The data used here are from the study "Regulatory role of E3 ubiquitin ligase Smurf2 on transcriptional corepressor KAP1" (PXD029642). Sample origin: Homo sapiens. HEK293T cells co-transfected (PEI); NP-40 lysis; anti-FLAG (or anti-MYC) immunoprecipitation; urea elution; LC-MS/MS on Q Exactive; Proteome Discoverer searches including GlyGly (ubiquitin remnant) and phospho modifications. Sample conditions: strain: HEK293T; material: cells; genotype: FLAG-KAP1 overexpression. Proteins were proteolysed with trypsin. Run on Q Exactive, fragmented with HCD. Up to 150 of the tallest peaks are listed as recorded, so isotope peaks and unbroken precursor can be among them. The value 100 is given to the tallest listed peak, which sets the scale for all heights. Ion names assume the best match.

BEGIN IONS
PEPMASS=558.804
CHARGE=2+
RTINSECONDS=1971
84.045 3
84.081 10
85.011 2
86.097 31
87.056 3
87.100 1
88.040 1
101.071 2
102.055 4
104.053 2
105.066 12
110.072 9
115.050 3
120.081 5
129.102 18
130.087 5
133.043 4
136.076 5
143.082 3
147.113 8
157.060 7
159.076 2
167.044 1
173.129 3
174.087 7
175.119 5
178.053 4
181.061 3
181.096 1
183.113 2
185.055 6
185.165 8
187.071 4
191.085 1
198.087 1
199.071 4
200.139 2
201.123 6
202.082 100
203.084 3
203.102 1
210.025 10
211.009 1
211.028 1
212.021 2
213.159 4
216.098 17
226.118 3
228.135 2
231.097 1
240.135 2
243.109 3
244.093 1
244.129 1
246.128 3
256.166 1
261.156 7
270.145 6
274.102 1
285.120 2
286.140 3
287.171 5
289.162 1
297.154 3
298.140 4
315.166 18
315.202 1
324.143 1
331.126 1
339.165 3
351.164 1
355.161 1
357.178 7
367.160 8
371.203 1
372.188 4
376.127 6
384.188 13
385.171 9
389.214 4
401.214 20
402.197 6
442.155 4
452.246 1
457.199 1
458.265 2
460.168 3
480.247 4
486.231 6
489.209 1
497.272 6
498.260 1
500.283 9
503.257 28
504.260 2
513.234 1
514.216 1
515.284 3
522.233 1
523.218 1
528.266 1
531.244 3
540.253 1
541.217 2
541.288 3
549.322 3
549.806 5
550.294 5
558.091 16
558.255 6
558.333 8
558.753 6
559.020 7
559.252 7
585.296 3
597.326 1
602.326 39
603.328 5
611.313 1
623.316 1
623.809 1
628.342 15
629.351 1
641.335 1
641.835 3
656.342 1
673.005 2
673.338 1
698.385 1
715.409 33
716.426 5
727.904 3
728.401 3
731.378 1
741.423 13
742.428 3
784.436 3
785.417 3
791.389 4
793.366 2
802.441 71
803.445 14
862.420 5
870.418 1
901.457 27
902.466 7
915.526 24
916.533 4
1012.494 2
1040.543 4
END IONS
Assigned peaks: y1 +K = 147.11; y2 +N = 261.16; y3 +Q = 389.21; y4 +N = 503.26; y5 +V = 602.33; y6 +L = 715.41; y7 +S = 802.44; y8 +L = 915.53; y8^2 = 458.27; b2 +SN = 202.08; b3 +L = 315.17; b4 +S = 402.20; b5 +L = 515.28; y1-H2O = 129.10; y1-NH3 = 130.09; y2-NH3 = 244.13; y3-H2O = 371.20; y3-NH3 = 372.19; y4-NH3 = 486.23; y5-NH3 = 585.30; y6-NH3 = 698.39; y7-H2O = 784.44; y7-NH3 = 785.42; b2-NH3 = 185.06; b3-H2O = 297.15; b3-NH3 = 298.14; b4-H2O = 384.19; b4-NH3 = 385.17; b5-H2O = 497.27; b5-NH3 = 498.26; b6-NH3 = 597.33; a2 = 174.09; a3 = 287.17; prec-NH3^2 = 550.29; int LS-CO = 173.13; int LS-H2O = 183.11; int LV-CO = 185.17; int NL-CO = 200.14; int LS = 201.12; int LV = 213.16; int NL = 228.14; int NQ = 243.11; Q-NH3 immonium = 84.05; K-NH3 immonium = 84.08; L/I immonium = 86.10; N immonium = 87.06; Q immonium = 101.07; L/I immonium M+1 = 87.10; b2 M+1 = 203.08; y4 M+1 = 504.26; y5 M+1 = 603.33; y7 M+1 = 803.45; y8 M+1 = 916.53
Shortlist:
#1 SNLSLVNQNK 0.99
Modifications: none | Molecular formula: C46H81N15O17 | Explained intensity: 59% | Backbone bonds with an ion: 8 of 9 | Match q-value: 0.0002